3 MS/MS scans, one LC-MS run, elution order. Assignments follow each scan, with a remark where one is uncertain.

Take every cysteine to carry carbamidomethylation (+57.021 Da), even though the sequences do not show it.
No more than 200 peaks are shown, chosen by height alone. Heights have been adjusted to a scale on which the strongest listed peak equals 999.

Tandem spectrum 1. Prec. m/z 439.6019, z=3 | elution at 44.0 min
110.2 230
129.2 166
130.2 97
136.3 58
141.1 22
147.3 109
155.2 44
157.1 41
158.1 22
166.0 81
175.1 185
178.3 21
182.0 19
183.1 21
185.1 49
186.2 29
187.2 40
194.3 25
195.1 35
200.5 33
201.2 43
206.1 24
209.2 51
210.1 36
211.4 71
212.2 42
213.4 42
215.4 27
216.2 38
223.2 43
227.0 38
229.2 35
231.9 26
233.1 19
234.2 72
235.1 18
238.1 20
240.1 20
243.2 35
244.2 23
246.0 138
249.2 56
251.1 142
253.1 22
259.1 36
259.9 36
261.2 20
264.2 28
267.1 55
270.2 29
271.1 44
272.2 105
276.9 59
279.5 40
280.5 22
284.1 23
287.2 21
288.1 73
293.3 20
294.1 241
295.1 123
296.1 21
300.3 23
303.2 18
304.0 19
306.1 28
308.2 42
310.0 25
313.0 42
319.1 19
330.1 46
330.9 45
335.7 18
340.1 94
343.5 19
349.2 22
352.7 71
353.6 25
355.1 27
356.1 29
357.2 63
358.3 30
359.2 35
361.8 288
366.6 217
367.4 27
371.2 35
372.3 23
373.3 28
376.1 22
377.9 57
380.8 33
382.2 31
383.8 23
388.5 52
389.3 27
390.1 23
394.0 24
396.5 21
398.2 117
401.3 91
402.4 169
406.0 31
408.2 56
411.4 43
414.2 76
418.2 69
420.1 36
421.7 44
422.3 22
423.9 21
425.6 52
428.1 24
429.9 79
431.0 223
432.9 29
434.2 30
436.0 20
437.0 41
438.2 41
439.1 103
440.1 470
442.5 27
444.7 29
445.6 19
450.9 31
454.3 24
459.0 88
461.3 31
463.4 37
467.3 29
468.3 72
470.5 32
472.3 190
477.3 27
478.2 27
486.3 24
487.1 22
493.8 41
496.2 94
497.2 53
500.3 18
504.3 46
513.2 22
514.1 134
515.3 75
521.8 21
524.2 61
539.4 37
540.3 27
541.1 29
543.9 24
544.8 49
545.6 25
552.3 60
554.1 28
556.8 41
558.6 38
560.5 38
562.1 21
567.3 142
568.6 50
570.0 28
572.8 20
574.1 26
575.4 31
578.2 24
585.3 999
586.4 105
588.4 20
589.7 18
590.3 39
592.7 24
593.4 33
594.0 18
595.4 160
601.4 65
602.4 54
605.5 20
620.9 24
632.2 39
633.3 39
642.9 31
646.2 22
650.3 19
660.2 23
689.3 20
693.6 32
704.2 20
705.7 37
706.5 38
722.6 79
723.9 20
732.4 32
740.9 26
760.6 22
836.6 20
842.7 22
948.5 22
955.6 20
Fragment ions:
175.1 y1+
288.1 y2+
401.3 y3+
514.1 y4+
585.3 y5+
361.8 y6++
496.2 b4+
595.4 b5+
732.4 b6+
366.6 b6++
402.4 b7++
459.0 b8++
340.1 a3+
110.2 imm H
586.4 y5+ 13C
Suggested sequence: (+43.01)-ARPQVHALLLR
Match confidence: about even, 60%
Close rivals: nothing close

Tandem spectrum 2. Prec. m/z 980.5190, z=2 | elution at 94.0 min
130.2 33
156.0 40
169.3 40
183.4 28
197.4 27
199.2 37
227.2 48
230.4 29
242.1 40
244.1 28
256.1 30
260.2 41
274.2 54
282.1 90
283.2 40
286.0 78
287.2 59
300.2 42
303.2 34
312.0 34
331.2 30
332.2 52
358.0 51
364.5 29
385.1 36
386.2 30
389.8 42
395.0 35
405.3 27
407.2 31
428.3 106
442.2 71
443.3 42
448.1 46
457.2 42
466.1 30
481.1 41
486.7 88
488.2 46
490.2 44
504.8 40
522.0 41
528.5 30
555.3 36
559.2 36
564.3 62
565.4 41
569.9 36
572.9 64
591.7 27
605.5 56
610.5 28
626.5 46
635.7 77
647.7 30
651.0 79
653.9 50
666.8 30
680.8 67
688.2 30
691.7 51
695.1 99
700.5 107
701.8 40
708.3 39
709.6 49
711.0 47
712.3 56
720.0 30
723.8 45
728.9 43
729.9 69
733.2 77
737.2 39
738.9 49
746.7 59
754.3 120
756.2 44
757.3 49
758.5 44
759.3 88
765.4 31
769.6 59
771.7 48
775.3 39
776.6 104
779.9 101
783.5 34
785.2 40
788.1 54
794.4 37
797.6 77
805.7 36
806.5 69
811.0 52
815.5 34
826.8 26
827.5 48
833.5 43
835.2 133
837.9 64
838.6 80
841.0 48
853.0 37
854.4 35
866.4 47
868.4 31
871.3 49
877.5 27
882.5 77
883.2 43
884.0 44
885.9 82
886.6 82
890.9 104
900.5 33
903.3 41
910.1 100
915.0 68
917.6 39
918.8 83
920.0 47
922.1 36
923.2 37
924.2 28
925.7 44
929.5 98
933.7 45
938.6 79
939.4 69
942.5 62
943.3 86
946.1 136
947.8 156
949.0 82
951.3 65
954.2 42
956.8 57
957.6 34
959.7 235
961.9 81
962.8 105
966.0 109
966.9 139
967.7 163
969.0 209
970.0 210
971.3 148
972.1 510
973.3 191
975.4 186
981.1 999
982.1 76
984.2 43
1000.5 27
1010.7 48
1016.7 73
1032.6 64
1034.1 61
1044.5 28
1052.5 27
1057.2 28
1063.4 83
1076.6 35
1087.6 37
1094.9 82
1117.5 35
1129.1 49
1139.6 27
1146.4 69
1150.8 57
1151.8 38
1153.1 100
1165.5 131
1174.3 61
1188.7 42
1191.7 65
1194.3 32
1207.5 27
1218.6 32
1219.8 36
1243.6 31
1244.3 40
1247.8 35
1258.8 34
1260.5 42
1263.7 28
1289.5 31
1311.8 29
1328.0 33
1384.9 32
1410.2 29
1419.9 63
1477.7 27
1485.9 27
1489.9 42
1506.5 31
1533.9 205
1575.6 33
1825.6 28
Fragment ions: -
Suggested sequence: not identified

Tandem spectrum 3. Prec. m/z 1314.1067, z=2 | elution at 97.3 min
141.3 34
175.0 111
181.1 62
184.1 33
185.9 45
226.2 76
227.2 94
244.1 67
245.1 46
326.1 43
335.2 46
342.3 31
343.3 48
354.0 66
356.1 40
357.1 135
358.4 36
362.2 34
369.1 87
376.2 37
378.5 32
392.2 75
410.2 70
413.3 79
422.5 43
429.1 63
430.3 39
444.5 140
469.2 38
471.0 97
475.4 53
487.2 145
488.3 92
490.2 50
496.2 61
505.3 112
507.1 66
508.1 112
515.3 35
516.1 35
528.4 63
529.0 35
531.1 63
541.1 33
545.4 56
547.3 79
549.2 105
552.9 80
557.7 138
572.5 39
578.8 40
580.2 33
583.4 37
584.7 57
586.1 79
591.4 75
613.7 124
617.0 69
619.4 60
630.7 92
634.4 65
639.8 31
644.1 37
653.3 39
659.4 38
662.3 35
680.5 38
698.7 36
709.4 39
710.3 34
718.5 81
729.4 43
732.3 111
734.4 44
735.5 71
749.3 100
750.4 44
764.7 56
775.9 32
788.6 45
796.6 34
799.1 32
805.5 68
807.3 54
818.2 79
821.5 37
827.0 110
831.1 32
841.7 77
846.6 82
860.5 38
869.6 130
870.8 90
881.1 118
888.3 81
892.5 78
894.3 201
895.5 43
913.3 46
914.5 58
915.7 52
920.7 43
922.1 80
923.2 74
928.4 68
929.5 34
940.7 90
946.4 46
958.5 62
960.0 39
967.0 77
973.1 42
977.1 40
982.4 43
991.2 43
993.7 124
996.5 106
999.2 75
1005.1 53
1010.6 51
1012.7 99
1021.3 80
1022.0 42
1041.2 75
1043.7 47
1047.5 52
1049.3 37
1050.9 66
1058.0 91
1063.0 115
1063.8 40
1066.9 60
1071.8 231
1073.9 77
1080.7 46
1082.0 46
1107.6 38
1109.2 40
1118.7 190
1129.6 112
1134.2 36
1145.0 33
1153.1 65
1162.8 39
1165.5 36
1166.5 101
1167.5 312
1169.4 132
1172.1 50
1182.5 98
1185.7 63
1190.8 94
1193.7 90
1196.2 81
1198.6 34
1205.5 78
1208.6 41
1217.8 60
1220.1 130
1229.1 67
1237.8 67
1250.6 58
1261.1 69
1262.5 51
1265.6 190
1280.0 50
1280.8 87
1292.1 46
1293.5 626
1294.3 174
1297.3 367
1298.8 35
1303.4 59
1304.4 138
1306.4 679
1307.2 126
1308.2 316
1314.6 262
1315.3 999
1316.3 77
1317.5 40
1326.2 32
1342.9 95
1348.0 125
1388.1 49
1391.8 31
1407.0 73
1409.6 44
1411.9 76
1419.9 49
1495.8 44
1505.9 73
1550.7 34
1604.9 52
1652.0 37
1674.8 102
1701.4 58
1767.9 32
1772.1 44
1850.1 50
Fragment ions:
175.0 y1+
505.3 y4+
734.4 y6+
805.5 y7+
892.5 y8+
1165.5 y10+
244.1 b2+
487.2 b4+
749.3 b6+
1262.5 y11-H2O+
226.2 b2-H2O+
469.2 b4-H2O+
732.3 b6-NH3+
750.4 b6+ 13C
Suggested sequence: (+43.01)-SLQDVYLDELKDSWSANDQMAR
Match confidence: about even, 40%
Close rivals: nothing close

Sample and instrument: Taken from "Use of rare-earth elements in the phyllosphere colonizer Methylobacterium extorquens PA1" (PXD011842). organism=Methylorubrum extorquens PA1. Experimental condition: strain: PA1; material: bacterial cells; setting: in planta (Arabidopsis thaliana phyllosphere). The protein sample was treated with trypsin for digestion. The spectra come from Orbitrap Fusion, and fragmentation was by HCD. Expect fragment mass errors of up to 0.5 m/z.